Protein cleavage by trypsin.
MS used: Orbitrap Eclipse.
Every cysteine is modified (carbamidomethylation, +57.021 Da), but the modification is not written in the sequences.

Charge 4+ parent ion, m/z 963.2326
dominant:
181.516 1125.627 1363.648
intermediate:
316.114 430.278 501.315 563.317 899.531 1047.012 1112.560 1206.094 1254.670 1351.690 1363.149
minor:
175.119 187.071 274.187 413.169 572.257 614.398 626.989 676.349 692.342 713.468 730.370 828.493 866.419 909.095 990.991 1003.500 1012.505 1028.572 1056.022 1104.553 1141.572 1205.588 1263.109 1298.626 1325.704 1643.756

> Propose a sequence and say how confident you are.
NRWDAPLFTLHPASGTGTTSIGEDAEPEADVLAGVVR
Probability: 99%

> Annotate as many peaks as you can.
y1 +R = 175.119; y2 +V = 274.187; y4 +GV = 430.278; y5 +A = 501.315; y6 +L = 614.398; y7 +V = 713.468; y8 +D = 828.493; y9 +A = 899.531; y10 +E = 1028.572; y11 +P = 1125.627; y11²⁺ = 563.317; y12 +E = 1254.670; y13 +A = 1325.704; b4 = 572.257; b11 = 1351.690; b11²⁺ = 676.349; b19²⁺ = 1012.505; b20²⁺ +S = 1056.022; b21²⁺ +I = 1112.560; b23²⁺ +GE = 1205.588; b24²⁺ +D = 1263.109; b25²⁺ +A = 1298.626; b26²⁺ +E = 1363.149; b26³⁺ = 909.095; b19-H2O²⁺ = 1003.500; b20-H2O²⁺ = 1047.012; internal DA = 187.071; internal EDA = 316.114; internal DAEP = 413.169; b23²⁺+i = 1206.094

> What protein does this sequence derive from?
Protein KTI12 homolog (CHLRE_17g711050v5, A0A2K3CPM1), residues 145 to 181.

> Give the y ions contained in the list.
y1, y2, y4, y5, y6, y7, y8, y9, y10, y11, y12 and y13.

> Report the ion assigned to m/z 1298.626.
For m/z 1298.626, the assignment is b25²⁺: the first 25 residues (NRWDAPLFTLHPASGTGTTSIGEDA), charge 2+.